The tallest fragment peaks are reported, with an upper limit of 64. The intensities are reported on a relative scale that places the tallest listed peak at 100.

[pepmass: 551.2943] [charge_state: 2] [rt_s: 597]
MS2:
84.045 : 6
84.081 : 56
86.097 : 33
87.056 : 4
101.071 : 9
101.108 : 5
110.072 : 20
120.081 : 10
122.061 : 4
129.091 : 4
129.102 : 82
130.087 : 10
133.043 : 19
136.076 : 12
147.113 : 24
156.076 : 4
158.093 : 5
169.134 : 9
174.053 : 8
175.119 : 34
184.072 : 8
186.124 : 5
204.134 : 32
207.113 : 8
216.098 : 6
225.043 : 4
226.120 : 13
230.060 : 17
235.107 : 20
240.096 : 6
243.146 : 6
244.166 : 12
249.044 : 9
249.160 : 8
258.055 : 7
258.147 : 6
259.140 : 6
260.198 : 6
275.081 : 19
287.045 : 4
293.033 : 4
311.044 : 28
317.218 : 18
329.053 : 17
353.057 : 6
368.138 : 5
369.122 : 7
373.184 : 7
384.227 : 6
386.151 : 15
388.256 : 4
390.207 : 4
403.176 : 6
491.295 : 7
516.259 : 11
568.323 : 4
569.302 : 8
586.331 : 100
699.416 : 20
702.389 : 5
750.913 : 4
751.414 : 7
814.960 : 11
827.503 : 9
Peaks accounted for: 175.12 -> y1 +R, 390.21 -> y3 +SQ, 586.33 -> y5 +PV, 699.42 -> y6 +I, 827.50 -> y7 +K, 275.08 -> b2 +C(cam)N, 403.18 -> b3 +K, 516.26 -> b4 +I, 158.09 -> y1-NH3, 373.18 -> y3-NH3, 568.32 -> y5-H2O, 569.30 -> y5-NH3, 258.06 -> b2-NH3, 386.15 -> b3-NH3, 133.04 -> a1, 84.05 -> imm. Q-NH3, 84.08 -> imm. K-NH3, 86.10 -> imm. L/I, 87.06 -> imm. N, 101.07 -> imm. Q, 101.11 -> imm. K
First choice: C(cam)NKIPVSQR [99%]
Mods: carbamidomethylation on C1 | Elemental formula: C45H80N16O14S | Calculated mass: 1100.5761 Da | Error: -1.8 ppm | Organism: Saccharomyces cerevisiae | Measured neutral mass: 1100.574 Da

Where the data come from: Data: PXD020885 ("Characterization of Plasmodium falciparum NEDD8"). organism=Saccharomyces cerevisiae. Sample details: strain: BY4741; material: anti-HA immunoprecipitate of cell lysate; genotype: rub1 deletion expressing HA-tagged P. falciparum NEDD8; treatment: anti-HA immunoprecipitation; medium: YPD; extract: in-gel tryptic digest. Digestion protease: trypsin. Data were collected with HCD fragmentation on Q Exactive HF.